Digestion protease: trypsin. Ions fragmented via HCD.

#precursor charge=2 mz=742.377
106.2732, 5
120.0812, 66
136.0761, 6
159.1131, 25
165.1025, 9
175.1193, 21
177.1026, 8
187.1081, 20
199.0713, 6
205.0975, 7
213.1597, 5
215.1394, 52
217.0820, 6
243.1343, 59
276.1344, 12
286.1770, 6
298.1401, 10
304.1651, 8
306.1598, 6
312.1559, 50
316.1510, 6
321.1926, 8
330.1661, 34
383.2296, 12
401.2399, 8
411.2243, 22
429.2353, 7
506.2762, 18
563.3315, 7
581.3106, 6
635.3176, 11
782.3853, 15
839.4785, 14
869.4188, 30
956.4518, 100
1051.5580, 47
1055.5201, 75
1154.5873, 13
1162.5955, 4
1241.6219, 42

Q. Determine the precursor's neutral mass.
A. Neutral mass = 2 × (m/z − 1.00728) = 1482.739 Da.

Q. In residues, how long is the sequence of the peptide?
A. Residues: 13.

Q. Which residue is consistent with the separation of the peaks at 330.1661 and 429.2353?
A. Taking the difference yields 99.0692, in agreement with valine (V), residue mass 99.0684.

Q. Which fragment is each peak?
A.
120.0812	F immonium
159.1131	internal SV-28
175.1193	y1
187.1081	internal SV
199.0713	internal ES-18
215.1394	a2
217.0820	internal ES
243.1343	b2
286.1770	internal SVV
298.1401	internal ESV-18
306.1598	y2
312.1559	b3-18
316.1510	internal ESV
330.1661	b3
401.2399	a4
411.2243	b4-18
429.2353	b4
506.2762	y4
635.3176	y5
782.3853	y6
869.4188	y7
956.4518	y8
1055.5201	y9
1154.5873	y10
1241.6219	y11

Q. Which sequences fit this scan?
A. LESVVSSFESIMR
P(correct): 0.99

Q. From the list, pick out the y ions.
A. y1, y2, y4, y5, y6, y7, y8, y9, y10 and y11.

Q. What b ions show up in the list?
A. b2, b3 and b4.

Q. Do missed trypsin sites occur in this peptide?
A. Missed cleavages: none.